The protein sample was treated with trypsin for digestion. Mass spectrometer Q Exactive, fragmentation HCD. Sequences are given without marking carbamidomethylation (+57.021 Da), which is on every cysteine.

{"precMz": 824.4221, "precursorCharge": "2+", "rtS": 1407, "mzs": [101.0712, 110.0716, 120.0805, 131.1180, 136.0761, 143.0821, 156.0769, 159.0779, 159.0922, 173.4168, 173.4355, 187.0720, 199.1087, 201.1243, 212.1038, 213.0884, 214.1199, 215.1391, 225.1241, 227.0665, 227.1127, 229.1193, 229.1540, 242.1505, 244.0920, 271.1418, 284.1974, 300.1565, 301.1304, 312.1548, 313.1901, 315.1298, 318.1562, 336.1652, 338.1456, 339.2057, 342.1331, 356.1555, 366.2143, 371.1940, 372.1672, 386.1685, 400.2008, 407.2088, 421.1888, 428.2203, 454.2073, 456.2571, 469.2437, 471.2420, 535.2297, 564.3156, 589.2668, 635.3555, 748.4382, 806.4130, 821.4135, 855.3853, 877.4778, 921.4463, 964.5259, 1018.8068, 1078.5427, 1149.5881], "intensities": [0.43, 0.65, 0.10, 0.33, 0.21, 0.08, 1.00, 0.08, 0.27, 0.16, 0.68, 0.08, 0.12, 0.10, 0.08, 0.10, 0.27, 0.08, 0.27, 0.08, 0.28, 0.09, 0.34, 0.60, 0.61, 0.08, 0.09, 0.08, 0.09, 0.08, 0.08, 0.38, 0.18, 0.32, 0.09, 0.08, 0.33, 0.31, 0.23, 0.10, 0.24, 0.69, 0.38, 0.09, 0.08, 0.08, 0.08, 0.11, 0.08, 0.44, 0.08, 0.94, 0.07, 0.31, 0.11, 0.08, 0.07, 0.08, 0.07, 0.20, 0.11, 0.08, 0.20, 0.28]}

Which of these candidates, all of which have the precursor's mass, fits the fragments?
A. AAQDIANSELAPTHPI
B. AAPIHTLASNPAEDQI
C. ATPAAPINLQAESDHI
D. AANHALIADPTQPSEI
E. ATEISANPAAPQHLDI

Candidate A. Count of matched b and y ions: 12 for A, 1 for B, 0 for C, 1 for D and 0 for E.

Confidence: very strong, 99%
Assigned peaks: 101.07 -> imm Q, 110.07 -> imm H, 143.08 -> b2+, 229.15 -> y2+, 271.14 -> b3+, 300.16 -> int. DIA, 315.13 -> int. AQD, 318.16 -> int. PTH-H2O, 336.17 -> int. PTH, 366.21 -> y3+, 386.17 -> b4+, 564.32 -> y5+, 635.36 -> y6+, 748.44 -> y7+, 877.48 -> y8+, 964.53 -> y9+, 1078.54 -> y10+, 1149.59 -> y11+